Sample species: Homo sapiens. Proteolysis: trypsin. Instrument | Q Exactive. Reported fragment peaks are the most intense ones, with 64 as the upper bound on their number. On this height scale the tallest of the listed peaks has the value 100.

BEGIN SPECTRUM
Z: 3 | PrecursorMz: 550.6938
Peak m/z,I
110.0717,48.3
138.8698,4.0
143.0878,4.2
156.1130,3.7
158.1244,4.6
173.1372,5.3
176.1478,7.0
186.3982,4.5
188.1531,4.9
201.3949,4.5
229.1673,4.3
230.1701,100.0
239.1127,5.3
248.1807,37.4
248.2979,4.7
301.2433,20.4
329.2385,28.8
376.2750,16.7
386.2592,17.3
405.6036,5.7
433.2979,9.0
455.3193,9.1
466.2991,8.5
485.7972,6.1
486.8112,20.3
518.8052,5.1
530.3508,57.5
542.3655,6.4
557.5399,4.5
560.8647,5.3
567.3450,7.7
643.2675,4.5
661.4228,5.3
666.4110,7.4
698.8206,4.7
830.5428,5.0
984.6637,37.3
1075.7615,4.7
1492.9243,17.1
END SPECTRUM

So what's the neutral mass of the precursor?
1649.060 Da. Working: subtract the proton mass 1.00728 from the m/z, then multiply by 3.

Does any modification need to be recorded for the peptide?
Yes, the peptide bears a TMT 6/10/11-plex tag on the N-terminus, a TMT 6/10/11-plex tag on K6 and a TMT 6/10/11-plex tag on K9.

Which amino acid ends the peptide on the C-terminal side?
The residue is lysine (K).

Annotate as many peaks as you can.
Imm-H = 110.0717; whole tag = 230.1701; internal HT = 239.1127; a1+ = 301.2433; b1+ = 329.2385; y1+ = 376.2750; y2+ = 433.2979; internal PK(tmt) = 455.3193; b2+ = 466.2991; y3+ = 530.3508; y6++ = 542.3655; b6++ = 560.8647; b3+ = 567.3450; y8++ = 661.4228; b4+ = 666.4110; y5+ = 984.6637

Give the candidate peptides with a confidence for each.
(tmt)-VHTVPK(tmt)PGK(tmt)
P(correct): 99%

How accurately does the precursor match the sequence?
The calculated value is m/z 550.6938, and the resulting error is -0.1 ppm.

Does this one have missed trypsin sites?
No missed sites.